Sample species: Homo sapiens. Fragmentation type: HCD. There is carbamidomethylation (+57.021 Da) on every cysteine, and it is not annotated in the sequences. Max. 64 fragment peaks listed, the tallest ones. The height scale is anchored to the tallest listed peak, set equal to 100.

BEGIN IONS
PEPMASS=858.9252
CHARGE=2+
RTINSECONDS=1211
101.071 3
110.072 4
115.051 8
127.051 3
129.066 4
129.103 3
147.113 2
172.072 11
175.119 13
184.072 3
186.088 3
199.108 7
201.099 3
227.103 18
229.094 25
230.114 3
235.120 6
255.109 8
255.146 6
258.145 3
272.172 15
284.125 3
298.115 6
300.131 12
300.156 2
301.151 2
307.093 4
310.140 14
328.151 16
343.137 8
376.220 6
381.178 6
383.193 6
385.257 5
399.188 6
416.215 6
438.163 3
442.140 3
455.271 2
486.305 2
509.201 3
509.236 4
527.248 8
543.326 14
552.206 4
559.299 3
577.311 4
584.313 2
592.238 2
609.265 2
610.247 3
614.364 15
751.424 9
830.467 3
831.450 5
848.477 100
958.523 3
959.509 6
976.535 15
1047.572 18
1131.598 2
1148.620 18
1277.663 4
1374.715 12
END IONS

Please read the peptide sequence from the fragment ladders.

From precursor m/z 858.9252 and charge 2+, the neutral mass comes to 1715.836 Da.

y series, read from the C-terminus, beginning at water plus a proton (19.018):
y1 175.119: +156.101 = R
y2 272.172: +97.053 = P
y3 385.257: +113.085 = L/I
y4 486.305: +101.048 = T
y5 543.326: +57.021 = G
y6 614.364: +71.038 = A
y7 751.424: +137.060 = H
y8 848.477: +97.053 = P
y9 976.535: +128.058 = Q
y10 1047.572: +71.037 = A
y11 1148.620: +101.048 = T
y12 1277.663: +129.043 = E
y13 1374.715: +97.052 = P
End of the y ladder to MH+: 342.13 = an unresolved gap

The b ladder begins at 1.007 (a proton) and is read from the N-terminus:
b ion 115.051: +114.044 = tentatively N, or G + G
b ion 172.072: +57.021 = G
b ion 229.094: +57.022 = G
b ion 343.137: +114.043 = N

Sequence with mass gaps: [114.044 Da]GGNPETAQPHAGTLPR. Any L could be I.

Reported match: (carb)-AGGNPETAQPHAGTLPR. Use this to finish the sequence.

114.044 Da is (carb)-A, whose residues add up to 114.043.
The peptide's calculated mass is 1715.834 Da.

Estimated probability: 99%
Identified fragments:
- immonium Q, 101.071
- immonium H, 110.072
- b1, 115.051
- AG internal, 129.066
- b2, 172.072
- y1, 175.119
- PE-CO internal, 199.108
- a3, 201.099
- PE internal, 227.103
- b3, 229.094
- AGT internal, 230.114
- PH internal, 235.120
- y2-NH3, 255.146
- y2, 272.172
- TAQ internal, 301.151
- PET-H2O internal, 310.140
- PET internal, 328.151
- b4, 343.137
- y3, 385.257
- PETA internal, 399.188
- y4, 486.305
- PETAQ internal, 527.248
- y5, 543.326
- b6-NH3, 552.206
- PHAGTL internal, 577.311
- y6, 614.364
- y7, 751.424
- y8-H2O, 830.467
- y8-NH3, 831.450
- y8, 848.477
- y9-H2O, 958.523
- y9-NH3, 959.509
- y9, 976.535
- y10, 1047.572
- y11-NH3, 1131.598
- y11, 1148.620
- y12, 1277.663
- y13, 1374.715